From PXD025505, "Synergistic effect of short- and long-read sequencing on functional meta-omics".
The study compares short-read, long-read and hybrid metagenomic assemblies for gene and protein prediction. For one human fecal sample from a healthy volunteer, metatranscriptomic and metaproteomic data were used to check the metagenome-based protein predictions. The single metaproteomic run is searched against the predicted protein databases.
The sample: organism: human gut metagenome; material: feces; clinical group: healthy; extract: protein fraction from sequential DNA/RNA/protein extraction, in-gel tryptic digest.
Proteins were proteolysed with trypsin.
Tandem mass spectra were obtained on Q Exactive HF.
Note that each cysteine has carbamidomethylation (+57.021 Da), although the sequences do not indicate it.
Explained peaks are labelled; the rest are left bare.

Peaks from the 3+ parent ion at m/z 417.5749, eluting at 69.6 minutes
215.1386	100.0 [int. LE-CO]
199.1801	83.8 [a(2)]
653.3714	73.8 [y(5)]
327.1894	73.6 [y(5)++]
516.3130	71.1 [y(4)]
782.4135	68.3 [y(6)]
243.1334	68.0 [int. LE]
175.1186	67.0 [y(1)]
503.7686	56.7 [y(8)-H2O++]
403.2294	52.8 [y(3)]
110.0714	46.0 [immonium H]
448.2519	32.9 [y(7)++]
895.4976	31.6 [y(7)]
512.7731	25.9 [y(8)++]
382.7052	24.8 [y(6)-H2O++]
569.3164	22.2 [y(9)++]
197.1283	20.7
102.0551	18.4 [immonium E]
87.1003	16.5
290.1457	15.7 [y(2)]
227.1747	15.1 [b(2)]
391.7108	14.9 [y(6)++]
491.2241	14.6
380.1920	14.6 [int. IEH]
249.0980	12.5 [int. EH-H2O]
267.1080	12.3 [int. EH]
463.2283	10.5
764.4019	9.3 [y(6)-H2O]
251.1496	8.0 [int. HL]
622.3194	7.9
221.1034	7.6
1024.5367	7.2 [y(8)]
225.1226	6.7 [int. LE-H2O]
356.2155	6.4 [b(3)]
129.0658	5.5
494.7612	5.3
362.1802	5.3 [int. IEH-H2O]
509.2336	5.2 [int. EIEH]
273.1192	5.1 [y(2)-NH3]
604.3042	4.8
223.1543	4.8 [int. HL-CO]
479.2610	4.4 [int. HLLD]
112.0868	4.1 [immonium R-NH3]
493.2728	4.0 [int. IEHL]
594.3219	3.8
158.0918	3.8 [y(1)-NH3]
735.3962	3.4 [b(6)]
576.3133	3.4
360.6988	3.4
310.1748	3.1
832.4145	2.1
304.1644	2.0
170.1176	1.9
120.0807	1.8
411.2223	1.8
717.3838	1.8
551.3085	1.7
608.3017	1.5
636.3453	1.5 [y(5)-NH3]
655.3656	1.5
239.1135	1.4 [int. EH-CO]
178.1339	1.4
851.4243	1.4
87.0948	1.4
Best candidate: ILEIEHLLDR
Match confidence: very strong
Calculated mass: 1249.7030 Da; Error: -0.1 ppm; Share of listed intensity explained: 89%; Cleavages seen: 9 of 9; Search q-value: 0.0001; Neutral mass: 1249.703 Da; Order taken from the database: none